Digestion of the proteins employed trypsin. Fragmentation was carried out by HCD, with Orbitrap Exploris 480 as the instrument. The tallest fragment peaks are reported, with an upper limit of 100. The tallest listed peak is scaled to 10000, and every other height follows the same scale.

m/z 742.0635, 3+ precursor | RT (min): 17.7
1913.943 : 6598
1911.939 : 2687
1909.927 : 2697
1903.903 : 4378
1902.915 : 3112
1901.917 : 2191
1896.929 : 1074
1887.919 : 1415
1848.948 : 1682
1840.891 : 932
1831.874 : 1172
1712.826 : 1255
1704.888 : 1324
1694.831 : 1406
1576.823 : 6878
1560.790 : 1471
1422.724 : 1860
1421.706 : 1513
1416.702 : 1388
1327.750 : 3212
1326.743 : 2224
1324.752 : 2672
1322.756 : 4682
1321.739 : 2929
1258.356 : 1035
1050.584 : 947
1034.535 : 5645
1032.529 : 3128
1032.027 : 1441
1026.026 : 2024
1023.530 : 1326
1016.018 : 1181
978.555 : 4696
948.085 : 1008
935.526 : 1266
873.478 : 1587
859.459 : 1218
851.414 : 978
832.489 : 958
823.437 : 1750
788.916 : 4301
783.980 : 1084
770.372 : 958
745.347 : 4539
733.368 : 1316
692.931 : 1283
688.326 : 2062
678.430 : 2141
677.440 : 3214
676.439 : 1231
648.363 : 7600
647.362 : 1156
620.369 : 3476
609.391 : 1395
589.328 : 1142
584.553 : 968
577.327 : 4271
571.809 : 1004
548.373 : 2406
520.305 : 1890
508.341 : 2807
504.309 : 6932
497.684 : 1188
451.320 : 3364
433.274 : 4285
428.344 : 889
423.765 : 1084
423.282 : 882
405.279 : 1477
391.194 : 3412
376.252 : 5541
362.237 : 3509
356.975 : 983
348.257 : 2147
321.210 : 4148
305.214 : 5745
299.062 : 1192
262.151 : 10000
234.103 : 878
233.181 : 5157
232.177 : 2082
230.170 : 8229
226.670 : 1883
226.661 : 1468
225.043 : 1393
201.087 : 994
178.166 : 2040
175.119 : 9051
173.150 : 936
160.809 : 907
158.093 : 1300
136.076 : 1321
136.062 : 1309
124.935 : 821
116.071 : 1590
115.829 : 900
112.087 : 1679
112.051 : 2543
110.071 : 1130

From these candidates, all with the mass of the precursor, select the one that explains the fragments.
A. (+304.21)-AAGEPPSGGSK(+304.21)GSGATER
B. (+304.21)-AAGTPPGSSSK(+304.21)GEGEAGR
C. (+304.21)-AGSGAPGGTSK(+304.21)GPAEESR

Option C.

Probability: 99%
Annotation: {"175.119": "y1 +R", "262.151": "y2 +S", "391.194": "y3 +E", "688.326": "y6 +PAE", "745.347": "y7 +G", "589.328": "y8++ +K(+304.21)", "1576.823": "y13", "788.916": "y13++", "1704.888": "y15 +GA", "1848.948": "y17 +GS", "376.252": "b1 +(+304.21)-A", "433.274": "b2 +G", "520.305": "b3 +S", "577.327": "b4 +G", "648.363": "b5 +A", "859.459": "b8 +PGG", "158.093": "y1-NH3", "348.257": "a1", "405.279": "a2", "620.369": "a5", "832.489": "int(PGGTSK(+304.21))", "112.087": "Imm-R-NH3", "305.214": "tag ion"}